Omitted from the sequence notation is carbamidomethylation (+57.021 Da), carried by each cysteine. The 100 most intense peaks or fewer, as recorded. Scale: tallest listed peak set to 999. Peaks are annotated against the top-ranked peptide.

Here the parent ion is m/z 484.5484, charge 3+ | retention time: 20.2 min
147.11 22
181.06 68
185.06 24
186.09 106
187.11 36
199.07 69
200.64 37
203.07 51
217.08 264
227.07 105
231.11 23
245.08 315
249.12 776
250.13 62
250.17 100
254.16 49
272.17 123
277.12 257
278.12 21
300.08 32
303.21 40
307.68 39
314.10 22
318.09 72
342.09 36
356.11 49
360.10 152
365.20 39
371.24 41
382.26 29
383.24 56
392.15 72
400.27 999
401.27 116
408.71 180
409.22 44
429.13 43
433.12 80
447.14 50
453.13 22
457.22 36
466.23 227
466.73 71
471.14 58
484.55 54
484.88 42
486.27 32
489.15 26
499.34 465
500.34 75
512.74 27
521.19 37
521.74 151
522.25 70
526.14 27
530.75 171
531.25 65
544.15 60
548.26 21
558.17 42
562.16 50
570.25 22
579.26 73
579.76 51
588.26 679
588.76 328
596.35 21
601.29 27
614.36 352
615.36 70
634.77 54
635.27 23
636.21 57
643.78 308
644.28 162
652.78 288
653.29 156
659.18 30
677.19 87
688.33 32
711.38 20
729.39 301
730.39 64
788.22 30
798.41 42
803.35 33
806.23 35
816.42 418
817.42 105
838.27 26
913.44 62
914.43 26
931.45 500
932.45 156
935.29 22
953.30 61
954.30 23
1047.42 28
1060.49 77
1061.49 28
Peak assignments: y1 +K (147.11) | y2 +R (303.21) | y3 +P (400.27) | y3^2+ (200.64) | y4 +V (499.34) | y4^2+ (250.17) | y5 +D (614.36) | y5^2+ (307.68) | y6 +D (729.39) | y6^2+ (365.20) | y7 +S (816.42) | y7^2+ (408.71) | y8 +D (931.45) | y8^2+ (466.23) | y9 +E (1060.49) | y9^2+ (530.75) | y10^2+ +D (588.26) | y11^2+ +E (652.78) | b2 +FE (277.12) | b3 +D (392.15) | b4 +E (521.19) | b5 +D (636.21) | b7 +SD (838.27) | b8 +D (953.30) | y3-H2O (382.26) | y3-NH3 (383.24) | y5-H2O (596.35) | y6-H2O (711.38) | y7-H2O (798.41) | y8-H2O (913.44) | y8-NH3 (914.43) | y8-H2O^2+ (457.22) | y9-H2O^2+ (521.74) | y10-H2O^2+ (579.26) | y11-H2O^2+ (643.78) | b8-H2O (935.29) | a2 (249.12) | prec^3+ (484.55) | int. DS-H2O (185.06) | int. DS (203.07) | int. ED-CO (217.08) | int. ED-H2O (227.07) | int. ED (245.08) | int. PR (254.16) | int. DSD-H2O (300.08) | int. DSD (318.09) | int. DED-H2O (342.09) | int. DED (360.10) | int. DSDD (433.12) | int. DEDS (447.14) | int. EDED (489.15) | a2 iso1 (250.13) | b2 iso1 (278.12) | y3 iso1 (401.27) | y7^2+ iso1 (409.22) | y8^2+ iso1 (466.73) | prec^3+ iso1 (484.88) | y4 iso1 (500.34) | y9-H2O^2+ iso1 (522.25) | y9^2+ iso1 (531.25) | y10-H2O^2+ iso1 (579.76) | y10^2+ iso1 (588.76) | y5 iso1 (615.36) | y11-H2O^2+ iso1 (644.28) | y11^2+ iso1 (653.29) | y6 iso1 (730.39) | y7 iso1 (817.42) | y8 iso1 (932.45) | b8 iso1 (954.30) | y9 iso1 (1061.49)
Suggested sequence: FEDEDSDDVPRK (99%)
Formula: C60H90N16O26
Explained intensity: 88%
Observed mass: 1450.623 Da

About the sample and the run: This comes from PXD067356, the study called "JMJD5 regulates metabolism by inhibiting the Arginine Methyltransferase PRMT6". Organisms in this study: Homo sapiens and Mus musculus. Sample conditions: genotype: JMJD5 wild type. The peptides come from proteins digested with trypsin. The instrument was Orbitrap Fusion Lumos, and the fragmentation method was HCD.